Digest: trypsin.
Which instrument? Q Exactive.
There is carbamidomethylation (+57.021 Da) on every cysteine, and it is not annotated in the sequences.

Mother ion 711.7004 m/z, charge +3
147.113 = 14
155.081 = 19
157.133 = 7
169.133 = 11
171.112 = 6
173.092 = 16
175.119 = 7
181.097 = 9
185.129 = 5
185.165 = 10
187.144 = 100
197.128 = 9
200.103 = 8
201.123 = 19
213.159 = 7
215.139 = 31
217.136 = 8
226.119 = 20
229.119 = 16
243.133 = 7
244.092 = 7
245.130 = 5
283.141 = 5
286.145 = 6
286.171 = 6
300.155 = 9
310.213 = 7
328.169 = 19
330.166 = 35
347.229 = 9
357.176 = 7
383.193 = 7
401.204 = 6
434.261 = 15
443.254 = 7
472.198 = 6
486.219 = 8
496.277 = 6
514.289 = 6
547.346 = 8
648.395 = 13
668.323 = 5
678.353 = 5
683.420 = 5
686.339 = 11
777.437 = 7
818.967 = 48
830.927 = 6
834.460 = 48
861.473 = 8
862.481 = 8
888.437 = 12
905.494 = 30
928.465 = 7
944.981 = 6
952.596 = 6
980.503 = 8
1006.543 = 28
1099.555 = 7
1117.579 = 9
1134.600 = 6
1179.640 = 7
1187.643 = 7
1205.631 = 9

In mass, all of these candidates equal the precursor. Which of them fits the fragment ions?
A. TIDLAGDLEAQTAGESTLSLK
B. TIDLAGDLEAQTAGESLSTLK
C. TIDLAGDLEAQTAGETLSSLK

C, sequence TIDLAGDLEAQTAGETLSSLK.

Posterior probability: 99%
Peak annotations: 147.113 -> y1, 347.229 -> y3, 434.261 -> y4, 547.346 -> y5, 648.395 -> y6, 777.437 -> y7, 834.460 -> y8, 905.494 -> y9, 1006.543 -> y10, 1134.600 -> y11, 1205.631 -> y12, 215.139 -> b2, 330.166 -> b3, 443.254 -> b4, 514.289 -> b5, 686.339 -> b7, 928.465 -> b9, 1117.579 -> y11-NH3, 197.128 -> b2-H2O, 496.277 -> b5-H2O, 668.323 -> b7-H2O, 187.144 -> a2, 155.081 -> internal TA-H2O, 157.133 -> internal LA-CO, 173.092 -> internal TA, 185.129 -> internal LA, 200.103 -> internal AQ, 201.123 -> internal LS, 229.119 -> internal ID, 243.133 -> internal LE, 244.092 -> internal AGD, 300.155 -> internal DLA, 357.176 -> internal DLAG, 401.204 -> internal GETL